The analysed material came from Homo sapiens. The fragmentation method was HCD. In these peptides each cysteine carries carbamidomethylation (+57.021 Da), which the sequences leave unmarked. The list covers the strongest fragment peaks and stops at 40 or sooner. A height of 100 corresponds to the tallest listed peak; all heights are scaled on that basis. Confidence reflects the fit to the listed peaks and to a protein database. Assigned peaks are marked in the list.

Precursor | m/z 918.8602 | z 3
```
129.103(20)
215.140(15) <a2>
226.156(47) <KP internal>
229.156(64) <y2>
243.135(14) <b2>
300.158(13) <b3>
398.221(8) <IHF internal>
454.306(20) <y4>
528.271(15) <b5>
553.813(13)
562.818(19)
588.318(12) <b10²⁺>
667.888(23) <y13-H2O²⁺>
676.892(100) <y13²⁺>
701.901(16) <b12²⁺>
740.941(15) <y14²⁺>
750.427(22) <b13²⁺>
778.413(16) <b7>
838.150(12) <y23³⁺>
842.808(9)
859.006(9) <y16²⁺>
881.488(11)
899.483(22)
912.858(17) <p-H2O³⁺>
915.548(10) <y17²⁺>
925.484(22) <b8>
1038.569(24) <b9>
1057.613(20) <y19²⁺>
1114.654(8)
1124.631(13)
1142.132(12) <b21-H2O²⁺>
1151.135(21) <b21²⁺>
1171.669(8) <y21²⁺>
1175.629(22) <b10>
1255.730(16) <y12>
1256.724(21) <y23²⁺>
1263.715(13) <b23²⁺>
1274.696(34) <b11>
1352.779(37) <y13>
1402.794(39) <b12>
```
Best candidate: IEGLDIHFIHVKPPQLPAGHTPKPL
Confidence: very high
Calculated monoisotopic mass: 2753.5381 Da; Precursor error: +7.5 ppm; Matched intensity: 86%; Bonds covered: 14 of 24